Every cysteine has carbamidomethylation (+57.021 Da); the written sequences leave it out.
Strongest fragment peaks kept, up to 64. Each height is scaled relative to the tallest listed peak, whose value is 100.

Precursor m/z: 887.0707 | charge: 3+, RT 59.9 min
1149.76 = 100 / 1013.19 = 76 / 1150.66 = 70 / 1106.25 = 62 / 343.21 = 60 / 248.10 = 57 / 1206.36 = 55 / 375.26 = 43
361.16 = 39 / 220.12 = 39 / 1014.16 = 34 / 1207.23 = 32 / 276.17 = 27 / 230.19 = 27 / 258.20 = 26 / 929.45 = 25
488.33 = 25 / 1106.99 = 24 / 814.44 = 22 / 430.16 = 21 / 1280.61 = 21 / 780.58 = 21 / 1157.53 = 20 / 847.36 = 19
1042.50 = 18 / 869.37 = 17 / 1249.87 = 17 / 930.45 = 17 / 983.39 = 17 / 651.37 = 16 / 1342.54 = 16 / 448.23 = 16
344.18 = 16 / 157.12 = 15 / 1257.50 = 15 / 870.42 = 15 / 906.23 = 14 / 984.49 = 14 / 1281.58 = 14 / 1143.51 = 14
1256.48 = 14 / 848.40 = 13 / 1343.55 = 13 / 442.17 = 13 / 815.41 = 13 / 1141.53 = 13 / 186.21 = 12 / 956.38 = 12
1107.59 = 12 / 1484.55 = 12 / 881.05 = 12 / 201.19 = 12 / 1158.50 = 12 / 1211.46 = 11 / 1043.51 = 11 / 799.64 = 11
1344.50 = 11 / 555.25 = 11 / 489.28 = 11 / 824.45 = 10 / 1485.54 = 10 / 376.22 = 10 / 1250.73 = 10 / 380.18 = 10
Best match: CSLSWGRPQEDGGADIDYYIVEK as its M+1 isotope [low]; or CSLSWGRPQ[Deamidated]EDGGADIDYYIVEK [very low]
Measured neutral mass: 2658.190 Da (M+1 peak)
Interpreted peaks, taking the likeliest candidate: 276.17 -> y2, 375.26 -> y3, 488.33 -> y4, 651.37 -> y5, 814.44 -> y6, 929.45 -> y7, 1042.50 -> y8, 1157.53 -> y9, 1342.54 -> y12, 1013.19 -> y18 2+, 1106.25 -> y19 2+, 1149.76 -> y20 2+, 1206.36 -> y21 2+, 1249.87 -> y22 2+, 248.10 -> b2, 361.16 -> b3, 448.23 -> b4, 847.36 -> b7, 1256.48 -> b22 2+, 258.20 -> y2-H2O, 343.21 -> b3-H2O, 430.16 -> b4-H2O, 220.12 -> a2, 881.05 -> precursor-H2O 3+, 376.22 -> y3 isotope, 489.28 -> y4 isotope, 815.41 -> y6 isotope, 848.40 -> b7 isotope, 930.45 -> y7 isotope, 1043.51 -> y8 isotope, 1158.50 -> y9 isotope, 1343.55 -> y12 isotope

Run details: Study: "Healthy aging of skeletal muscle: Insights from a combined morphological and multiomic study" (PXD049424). Sample species: Homo sapiens. The sample: material: skeletal muscle biopsy; clinical group: healthy (no neuromuscular disorder); extract: whole tissue protein lysate, tryptic digest. The protease here was trypsin. Which instrument and fragmentation? Orbitrap Fusion Lumos and HCD. Fragment masses are of low resolution, good to about 0.5 m/z.